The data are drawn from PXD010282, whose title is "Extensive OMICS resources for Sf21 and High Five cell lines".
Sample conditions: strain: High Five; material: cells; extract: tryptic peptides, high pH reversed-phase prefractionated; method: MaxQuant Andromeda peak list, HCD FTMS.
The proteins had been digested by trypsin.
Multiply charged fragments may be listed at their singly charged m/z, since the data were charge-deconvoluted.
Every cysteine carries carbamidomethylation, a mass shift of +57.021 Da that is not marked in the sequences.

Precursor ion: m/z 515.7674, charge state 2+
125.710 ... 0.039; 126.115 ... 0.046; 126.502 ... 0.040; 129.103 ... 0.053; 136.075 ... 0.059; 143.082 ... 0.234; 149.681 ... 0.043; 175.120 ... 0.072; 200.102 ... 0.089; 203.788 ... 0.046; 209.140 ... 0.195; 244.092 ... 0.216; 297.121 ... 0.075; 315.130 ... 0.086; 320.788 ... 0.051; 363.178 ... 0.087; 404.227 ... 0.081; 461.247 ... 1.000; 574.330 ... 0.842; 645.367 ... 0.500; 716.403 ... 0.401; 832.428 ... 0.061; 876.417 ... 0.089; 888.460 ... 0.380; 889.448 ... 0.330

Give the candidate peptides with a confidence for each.
* AAGDAALGSAAR	high, 99%

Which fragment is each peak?
461.25 y5
574.33 y6
645.37 y7
716.40 y8
888.46 y10
143.08 b2
244.09 internal-AGD
200.10 b3
315.13 b4
404.23 y4
297.12 b4-H2O
175.12 y1